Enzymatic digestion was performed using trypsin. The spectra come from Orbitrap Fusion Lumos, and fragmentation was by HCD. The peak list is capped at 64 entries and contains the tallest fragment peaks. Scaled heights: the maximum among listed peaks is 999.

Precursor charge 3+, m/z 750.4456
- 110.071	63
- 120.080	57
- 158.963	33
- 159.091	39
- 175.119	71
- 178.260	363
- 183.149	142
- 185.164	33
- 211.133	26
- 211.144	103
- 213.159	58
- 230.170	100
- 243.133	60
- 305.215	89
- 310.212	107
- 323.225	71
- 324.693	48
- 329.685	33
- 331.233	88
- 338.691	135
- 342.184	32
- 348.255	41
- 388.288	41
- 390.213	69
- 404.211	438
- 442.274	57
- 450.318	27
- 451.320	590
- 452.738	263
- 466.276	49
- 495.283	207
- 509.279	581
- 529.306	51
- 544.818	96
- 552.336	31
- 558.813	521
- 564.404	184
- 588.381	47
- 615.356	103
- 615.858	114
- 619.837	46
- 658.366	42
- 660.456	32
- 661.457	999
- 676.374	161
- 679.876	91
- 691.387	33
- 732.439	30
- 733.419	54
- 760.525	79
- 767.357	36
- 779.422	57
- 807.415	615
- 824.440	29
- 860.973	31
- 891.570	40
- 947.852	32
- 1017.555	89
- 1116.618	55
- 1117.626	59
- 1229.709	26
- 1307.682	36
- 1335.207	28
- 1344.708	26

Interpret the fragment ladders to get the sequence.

From precursor m/z 750.4456 and charge 3+, the neutral mass comes to 2248.315 Da.

Start at 19.018 (water plus a proton) and follow the y series from the C-terminus:
y1 451.320: +432.302 = K(+304.21)
y2 564.404: +113.084 = L/I
y3 661.457: +97.053 = P
y4 760.525: +99.068 = V
y5 891.570: +131.045 = M
Subtracting the last y ion from MH+: 1357.75 = an unread stretch

We read the b series from the N-terminus, starting from a proton (1.007):
b1 442.274: +441.267 = H with the terminal +304.21
b2 529.306: +87.032 = S
b3 676.374: +147.068 = F
b4 807.415: +131.041 = M
b6 1017.555: +210.140 = perhaps L/I + P (order unknown)
b7 1116.618: +99.063 = V
b8 1229.709: +113.091 = L/I

Across the two ladders, b 1229.709 to the complement of y 891.570: 129.05 = E

Combined: [+304.2071]-HSFM<gap 210.140>VLEMVPLK[+304.2071]. These steps give only the mass of each gap. Leu and Ile weigh the same, so both are written L.

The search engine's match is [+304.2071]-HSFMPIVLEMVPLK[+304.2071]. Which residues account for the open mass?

210.140 = PI (calculated 210.137)
The peptide's calculated mass is 2248.297 Da.

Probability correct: 0.99
Explained peaks: 110.071 -> imm H, 120.080 -> imm F, 183.149 -> internal-PI-CO, 185.164 -> internal-IV-CO, 211.144 -> internal-PI, 213.159 -> internal-IV, 243.133 -> internal-LE, 305.215 -> cleaved tag, 310.212 -> internal-PIV, 329.685 -> b3-H2O^2, 331.233 -> y3^2, 338.691 -> b3^2, 342.184 -> internal-MPI, 404.211 -> b4^2, 442.274 -> b1, 451.320 -> y1, 452.738 -> b5^2, 509.279 -> b6^2, 529.306 -> b2, 552.336 -> internal-PIVLE, 558.813 -> b7^2, 564.404 -> y2, 615.356 -> b8^2, 615.858 -> b8^2+i, 658.366 -> b3-H2O, 661.457 -> y3, 676.374 -> b3, 679.876 -> b9^2, 760.525 -> y4, 779.422 -> a4, 807.415 -> b4, 891.570 -> y5, 1017.555 -> b6, 1116.618 -> b7, 1117.626 -> b7+i, 1229.709 -> b8